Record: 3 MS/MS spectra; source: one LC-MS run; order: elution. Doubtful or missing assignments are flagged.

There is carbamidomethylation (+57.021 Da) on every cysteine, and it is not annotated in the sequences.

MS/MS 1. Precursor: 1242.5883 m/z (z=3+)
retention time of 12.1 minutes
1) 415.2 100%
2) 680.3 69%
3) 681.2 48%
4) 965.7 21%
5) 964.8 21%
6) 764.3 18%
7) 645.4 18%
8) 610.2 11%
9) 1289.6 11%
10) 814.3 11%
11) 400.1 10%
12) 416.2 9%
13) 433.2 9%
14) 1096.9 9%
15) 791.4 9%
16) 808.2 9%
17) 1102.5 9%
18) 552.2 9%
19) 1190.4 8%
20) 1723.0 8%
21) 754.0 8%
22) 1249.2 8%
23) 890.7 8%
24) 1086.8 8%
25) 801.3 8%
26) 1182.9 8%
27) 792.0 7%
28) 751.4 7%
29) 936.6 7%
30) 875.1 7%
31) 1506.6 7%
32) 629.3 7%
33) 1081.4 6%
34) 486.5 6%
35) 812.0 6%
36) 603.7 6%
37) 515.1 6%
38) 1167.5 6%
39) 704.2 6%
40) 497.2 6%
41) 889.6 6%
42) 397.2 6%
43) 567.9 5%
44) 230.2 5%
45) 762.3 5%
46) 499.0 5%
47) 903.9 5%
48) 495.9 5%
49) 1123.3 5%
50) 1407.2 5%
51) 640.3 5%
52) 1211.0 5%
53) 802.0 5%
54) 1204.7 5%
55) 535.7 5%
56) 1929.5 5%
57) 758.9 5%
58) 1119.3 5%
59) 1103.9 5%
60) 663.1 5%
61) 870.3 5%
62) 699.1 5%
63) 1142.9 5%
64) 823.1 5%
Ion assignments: 415.2 is y4 | 680.3 is y7 | 964.8 is y18 2+ | 645.4 is y12 2+ | 1289.6 is y12 | 400.1 is b4 | 416.2 is y4 M+1 | 791.4 is y8-NH3 | 1081.4 is b22-H2O 2+ | 497.2 is b5 | 397.2 is y4-H2O | 1123.3 is b12-H2O | 1142.9 is y21 2+
First choice: NNNGPSNTN(deam)GAVANNNNKPQSAQQPQQQQPPAPGNK as its M+1 isotope, probability 25%; or NNNGPSN(deam)TNGAVANNNNKPQSAQQPQQQQPPAPGNK as its M+1 isotope, probability 10%; or NNNGPSNTNGAVAN(deam)NNNKPQSAQQPQQQQPPAPGNK as its M+1 isotope, probability 5%; or N(deam)NNGPSNTNGAVANNNNKPQSAQQPQQQQPPAPGNK as its M+1 isotope, probability 5%; or other, probability 55%

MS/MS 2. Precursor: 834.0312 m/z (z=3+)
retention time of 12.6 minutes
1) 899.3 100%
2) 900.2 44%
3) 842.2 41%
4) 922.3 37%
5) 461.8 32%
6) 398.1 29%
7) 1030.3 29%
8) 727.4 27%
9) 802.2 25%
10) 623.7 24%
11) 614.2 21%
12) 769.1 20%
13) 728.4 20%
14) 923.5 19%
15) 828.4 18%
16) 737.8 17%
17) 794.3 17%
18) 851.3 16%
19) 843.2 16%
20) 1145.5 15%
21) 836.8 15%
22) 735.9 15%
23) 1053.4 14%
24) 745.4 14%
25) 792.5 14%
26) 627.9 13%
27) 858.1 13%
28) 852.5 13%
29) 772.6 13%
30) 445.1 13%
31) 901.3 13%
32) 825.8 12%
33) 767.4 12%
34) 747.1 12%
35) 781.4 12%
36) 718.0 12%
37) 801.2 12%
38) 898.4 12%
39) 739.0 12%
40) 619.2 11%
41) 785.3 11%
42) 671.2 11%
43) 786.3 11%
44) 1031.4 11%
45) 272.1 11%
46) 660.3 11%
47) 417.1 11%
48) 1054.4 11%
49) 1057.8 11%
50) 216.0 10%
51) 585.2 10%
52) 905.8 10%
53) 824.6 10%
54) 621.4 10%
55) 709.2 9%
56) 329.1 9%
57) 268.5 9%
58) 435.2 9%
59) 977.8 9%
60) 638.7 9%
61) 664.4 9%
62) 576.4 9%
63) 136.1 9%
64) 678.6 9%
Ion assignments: 899.3 is y13 | 900.2 is y13 M+1 | 842.2 is y12 | 922.3 is b12 | 461.8 is b12 2+ | 398.1 is b4 | 1030.3 is y14 | 623.7 is y16 2+ | 614.2 is y8 | 923.5 is b12 M+1 | 794.3 is b10 | 851.3 is b11 | 843.2 is y12 M+1 | 1145.5 is y15 | 735.9 is b17 2+ | 1053.4 is b13 | 627.9 is b15 2+ | 801.2 is b18 2+ | 785.3 is y11 | 671.2 is y9 | 1031.4 is y14 M+1 | 272.1 is y2 | 1054.4 is b13 M+1 | 1057.8 is b27 2+ | 329.1 is y3
First choice: SGPRPGGGAGGAMNSTN(deam)MGGGGGGGGGGGPR, probability 70%; or SGPRPGGGAGGAMN(deam)STNMGGGGGGGGGGGPR, probability 20%
The fragments leave the site open.

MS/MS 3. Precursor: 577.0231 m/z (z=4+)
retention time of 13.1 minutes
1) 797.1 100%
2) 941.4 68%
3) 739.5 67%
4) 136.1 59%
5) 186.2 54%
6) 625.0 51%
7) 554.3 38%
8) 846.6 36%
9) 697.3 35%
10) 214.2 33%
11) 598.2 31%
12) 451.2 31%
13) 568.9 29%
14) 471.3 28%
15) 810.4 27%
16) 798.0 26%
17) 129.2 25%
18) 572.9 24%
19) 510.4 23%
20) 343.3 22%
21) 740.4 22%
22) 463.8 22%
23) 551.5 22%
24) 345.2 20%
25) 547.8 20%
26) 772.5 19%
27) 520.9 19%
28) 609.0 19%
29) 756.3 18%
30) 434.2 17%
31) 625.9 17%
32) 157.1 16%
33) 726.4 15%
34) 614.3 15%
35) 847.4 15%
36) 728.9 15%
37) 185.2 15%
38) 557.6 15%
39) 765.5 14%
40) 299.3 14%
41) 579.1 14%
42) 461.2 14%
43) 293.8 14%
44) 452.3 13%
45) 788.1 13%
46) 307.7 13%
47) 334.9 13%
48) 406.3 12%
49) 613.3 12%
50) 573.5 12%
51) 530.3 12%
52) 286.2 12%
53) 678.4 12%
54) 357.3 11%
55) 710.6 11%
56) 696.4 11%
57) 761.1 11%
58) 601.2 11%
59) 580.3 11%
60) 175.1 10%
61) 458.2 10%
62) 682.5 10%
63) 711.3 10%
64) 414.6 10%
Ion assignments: 797.1 is y14 2+ | 739.5 is y13 2+ | 136.1 is imm(Y) | 625.0 is y10 2+ | 554.3 is b15 3+ | 846.6 is y15 2+ | 451.2 is b4 | 810.4 is b7-H2O | 551.5 is y9 2+ | 157.1 is y1-H2O | 614.3 is b5 | 307.7 is b5 2+ | 530.3 is y4 | 286.2 is a3 | 357.3 is b6 2+ | 175.1 is y1 | 682.5 is y11 2+
First choice: KANHYVN(deam)GGDFGNREDQINR, probability 95%

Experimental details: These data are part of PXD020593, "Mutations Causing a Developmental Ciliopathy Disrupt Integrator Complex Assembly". The study's record names Drosophila melanogaster and Homo sapiens. The digest was prepared with trypsin. Instrument: Orbitrap Fusion. MS2 resolution: low (0.5 m/z tolerance).